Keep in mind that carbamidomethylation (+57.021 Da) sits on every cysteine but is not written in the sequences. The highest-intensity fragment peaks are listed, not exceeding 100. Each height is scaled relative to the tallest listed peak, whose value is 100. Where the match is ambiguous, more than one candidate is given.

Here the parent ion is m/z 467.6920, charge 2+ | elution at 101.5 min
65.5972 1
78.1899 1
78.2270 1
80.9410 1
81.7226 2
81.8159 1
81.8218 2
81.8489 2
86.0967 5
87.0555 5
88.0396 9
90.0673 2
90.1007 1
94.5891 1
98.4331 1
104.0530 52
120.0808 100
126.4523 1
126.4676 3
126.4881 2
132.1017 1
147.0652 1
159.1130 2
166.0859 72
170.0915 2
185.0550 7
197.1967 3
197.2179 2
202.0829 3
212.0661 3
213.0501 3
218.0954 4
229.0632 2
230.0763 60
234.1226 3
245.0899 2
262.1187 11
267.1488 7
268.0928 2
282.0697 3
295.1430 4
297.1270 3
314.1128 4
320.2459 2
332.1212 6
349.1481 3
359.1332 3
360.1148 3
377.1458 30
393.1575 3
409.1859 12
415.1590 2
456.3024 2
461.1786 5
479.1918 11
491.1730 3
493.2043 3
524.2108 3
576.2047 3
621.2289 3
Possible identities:
- DNFFNMF [95%]
Molecular formula: C44H55N9O12S | Precursor error: +0.4 ppm | Matched intensity: 80% | Cleavages seen: 5 of 6 | Specificity: one end was not made by the enzyme
Interpreted peaks: {"Imm-N": 87.0555, "a1": 88.0396, "Imm-M": 104.0530, "Imm-F": 120.0808, "y1": 166.0859, "a2": 202.0829, "b2-H2O": 212.0661, "b2-NH3": 213.0501, "b2": 230.0763, "internal NF-CO": 234.1226, "internal NF": 262.1187, "internal FF-CO": 267.1488, "internal FF": 295.1430, "y2": 297.1270, "a3": 349.1481, "b3-H2O": 359.1332, "b3-NH3": 360.1148, "b3": 377.1458, "y3-H2O": 393.1575, "internal NFF": 409.1859, "b4": 524.2108, "b5-NH3": 621.2289}

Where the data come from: The sample analysed here came from Sordaria macrospora. Sample details: strain: R19027 (wild type); genotype: wild type; genome: PRJNA391581; material: mycelium; time: 7 days; medium: BMM liquid medium; method: trypsin digestion, pH 8. Proteolytic enzyme: trypsin.